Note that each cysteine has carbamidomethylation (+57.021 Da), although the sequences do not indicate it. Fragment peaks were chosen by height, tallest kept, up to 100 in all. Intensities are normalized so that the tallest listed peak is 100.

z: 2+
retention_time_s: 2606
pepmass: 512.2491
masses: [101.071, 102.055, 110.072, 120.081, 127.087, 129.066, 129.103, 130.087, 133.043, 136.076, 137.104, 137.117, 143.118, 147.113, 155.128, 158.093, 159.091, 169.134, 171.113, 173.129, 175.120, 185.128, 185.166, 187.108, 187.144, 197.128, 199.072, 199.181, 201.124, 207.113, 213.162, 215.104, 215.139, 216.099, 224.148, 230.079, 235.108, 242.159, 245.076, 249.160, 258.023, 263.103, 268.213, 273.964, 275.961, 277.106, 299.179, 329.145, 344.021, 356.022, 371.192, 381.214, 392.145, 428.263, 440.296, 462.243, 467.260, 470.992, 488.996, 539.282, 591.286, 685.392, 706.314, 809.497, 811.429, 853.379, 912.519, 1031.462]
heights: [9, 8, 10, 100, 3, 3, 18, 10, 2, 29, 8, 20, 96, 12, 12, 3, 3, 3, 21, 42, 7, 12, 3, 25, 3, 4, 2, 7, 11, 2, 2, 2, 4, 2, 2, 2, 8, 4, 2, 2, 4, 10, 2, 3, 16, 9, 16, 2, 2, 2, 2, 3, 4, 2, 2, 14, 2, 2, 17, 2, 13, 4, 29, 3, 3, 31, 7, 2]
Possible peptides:
- GLFDEYGSK(+8.01): 99%
Modified residues: a heavy SILAC label on K9
Mass error: +3.5 ppm
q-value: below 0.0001
Precursor neutral mass: 1022.484 Da
Order not fixed by the main ion series: G1-L2
Fragment annotation:
102.055: E immonium
120.081: F immonium
136.076: Y immonium
137.117: y1-18
143.118: a2
155.128: y1
171.113: b2
224.148: y2-18
235.108: internal FD-28
242.159: y2
245.076: internal DE
263.103: internal FD
299.179: y3
392.145: internal FDE
462.243: y4
591.286: y5
706.314: y6
853.379: y7

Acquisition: Experimental condition: organism: Homo sapiens; hepatitis C virus; strain: Huh7.5; material: cell lysate streptavidin pull-down; extract: biotinylated proteins, streptavidin enrichment, in-gel trypsin digest. Digest: trypsin. Acquired on Q Exactive with HCD.